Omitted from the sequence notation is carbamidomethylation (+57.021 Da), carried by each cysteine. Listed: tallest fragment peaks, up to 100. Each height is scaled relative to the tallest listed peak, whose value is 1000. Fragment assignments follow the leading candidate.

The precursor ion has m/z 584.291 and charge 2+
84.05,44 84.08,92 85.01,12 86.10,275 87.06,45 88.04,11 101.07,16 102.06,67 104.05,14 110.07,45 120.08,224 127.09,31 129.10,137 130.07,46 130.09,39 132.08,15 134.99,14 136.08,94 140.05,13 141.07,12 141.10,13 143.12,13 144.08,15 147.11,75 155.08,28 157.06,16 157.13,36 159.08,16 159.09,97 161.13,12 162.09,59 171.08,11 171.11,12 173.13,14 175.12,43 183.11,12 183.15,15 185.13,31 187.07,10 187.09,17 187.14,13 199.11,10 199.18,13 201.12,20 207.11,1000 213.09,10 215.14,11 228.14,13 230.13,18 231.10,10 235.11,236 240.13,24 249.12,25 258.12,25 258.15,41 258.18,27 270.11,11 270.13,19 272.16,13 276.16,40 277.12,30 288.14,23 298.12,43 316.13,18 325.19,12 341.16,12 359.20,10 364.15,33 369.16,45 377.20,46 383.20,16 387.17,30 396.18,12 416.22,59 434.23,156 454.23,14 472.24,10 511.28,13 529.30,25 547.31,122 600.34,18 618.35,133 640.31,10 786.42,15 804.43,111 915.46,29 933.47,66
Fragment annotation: 147.11 [y1] | 276.16 [y2] | 377.20 [y3] | 434.23 [y4] | 547.31 [y5] | 618.35 [y6] | 804.43 [y7] | 933.47 [y8] | 235.11 [b2] | 364.15 [b3] | 129.10 [y1-H2O] | 130.09 [y1-NH3] | 258.15 [y2-H2O] | 359.20 [y3-H2O] | 416.22 [y4-H2O] | 529.30 [y5-H2O] | 600.34 [y6-H2O] | 786.42 [y7-H2O] | 915.46 [y8-H2O] | 207.11 [a2] | 141.07 [GT-H2O internal] | 143.12 [LG-CO internal] | 157.13 [AL-CO internal] | 159.08 [GT internal] | 171.11 [LG internal] | 185.13 [AL internal] | 213.09 [TE-H2O internal] | 230.13 [WA-CO internal] | 231.10 [TE internal] | 249.12 [FE-CO internal] | 258.12 [WA internal] | 277.12 [FE internal] | 298.12 [EW-H2O internal] | 316.13 [EW internal] | 369.16 [EWA-H2O internal] | 387.17 [EWA internal] | 84.05 [imm E-H2O] | 84.08 [imm K-NH3] | 86.10 [imm L/I] | 102.06 [imm E] | 120.08 [imm F] | 159.09 [imm W]
Peptide candidates:
1) SFEWALGTEK (prob. 99%)
Mods: none
Molecular formula: C54H78N12O17
Calculated mass: 1166.5608 Da
Explained intensity: 80%
Bond coverage: 8 of 9
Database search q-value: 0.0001
Protein's organism: Kuenenia stuttgartiensis
Stretches of unproven order: S1-F2

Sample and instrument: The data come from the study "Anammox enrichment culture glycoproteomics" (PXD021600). Species listed for the study: Candidatus Kuenenia stuttgartensis and Candidatus Brocadia sapporoensis. Sample conditions: material: enrichment culture biomass. Digested with trypsin. Instrument: Q Exactive, HCD.